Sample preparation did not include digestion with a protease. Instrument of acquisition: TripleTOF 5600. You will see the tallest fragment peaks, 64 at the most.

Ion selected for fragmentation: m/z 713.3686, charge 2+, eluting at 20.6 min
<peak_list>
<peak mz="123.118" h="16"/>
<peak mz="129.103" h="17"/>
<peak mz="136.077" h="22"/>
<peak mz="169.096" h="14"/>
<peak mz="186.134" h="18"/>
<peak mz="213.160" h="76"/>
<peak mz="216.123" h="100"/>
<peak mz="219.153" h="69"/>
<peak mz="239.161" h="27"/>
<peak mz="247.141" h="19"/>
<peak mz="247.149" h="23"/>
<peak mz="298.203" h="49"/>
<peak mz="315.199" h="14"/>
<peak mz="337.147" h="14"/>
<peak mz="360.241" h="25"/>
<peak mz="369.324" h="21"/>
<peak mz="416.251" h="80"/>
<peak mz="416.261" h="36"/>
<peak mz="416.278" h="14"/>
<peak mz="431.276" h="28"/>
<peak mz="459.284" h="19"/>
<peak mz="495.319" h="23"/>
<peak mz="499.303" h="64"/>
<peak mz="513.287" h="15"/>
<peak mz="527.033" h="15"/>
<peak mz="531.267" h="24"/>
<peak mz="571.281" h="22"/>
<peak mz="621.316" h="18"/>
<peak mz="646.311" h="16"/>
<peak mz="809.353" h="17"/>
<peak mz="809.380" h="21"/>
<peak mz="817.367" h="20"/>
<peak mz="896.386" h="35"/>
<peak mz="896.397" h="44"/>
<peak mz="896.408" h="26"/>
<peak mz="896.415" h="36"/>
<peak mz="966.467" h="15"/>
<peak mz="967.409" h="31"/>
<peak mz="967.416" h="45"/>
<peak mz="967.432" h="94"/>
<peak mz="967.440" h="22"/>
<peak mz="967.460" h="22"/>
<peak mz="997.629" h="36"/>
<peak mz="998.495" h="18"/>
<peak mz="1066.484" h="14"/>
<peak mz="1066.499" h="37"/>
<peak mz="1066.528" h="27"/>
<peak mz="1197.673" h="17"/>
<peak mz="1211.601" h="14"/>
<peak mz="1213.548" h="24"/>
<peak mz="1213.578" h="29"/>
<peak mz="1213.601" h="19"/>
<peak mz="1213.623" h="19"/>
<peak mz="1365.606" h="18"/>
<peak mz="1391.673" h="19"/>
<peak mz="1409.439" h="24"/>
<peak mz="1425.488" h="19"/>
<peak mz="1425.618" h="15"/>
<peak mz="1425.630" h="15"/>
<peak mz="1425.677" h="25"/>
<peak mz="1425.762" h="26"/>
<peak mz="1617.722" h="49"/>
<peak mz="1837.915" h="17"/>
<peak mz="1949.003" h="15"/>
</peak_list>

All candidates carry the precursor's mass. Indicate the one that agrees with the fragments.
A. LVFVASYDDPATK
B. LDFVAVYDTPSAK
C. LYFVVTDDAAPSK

Answer: A
In terms of matched b and y ions, the counts are 9 for A, 0 for B and 0 for C.

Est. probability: 0.99
What each peak is:
y4 416.25
y5 531.27
y6 646.31
y7 809.38
y8 896.40
y9 967.44
y10 1066.50
y11 1213.58
b2 213.16
y1-H2O 129.10
imm. Y 136.08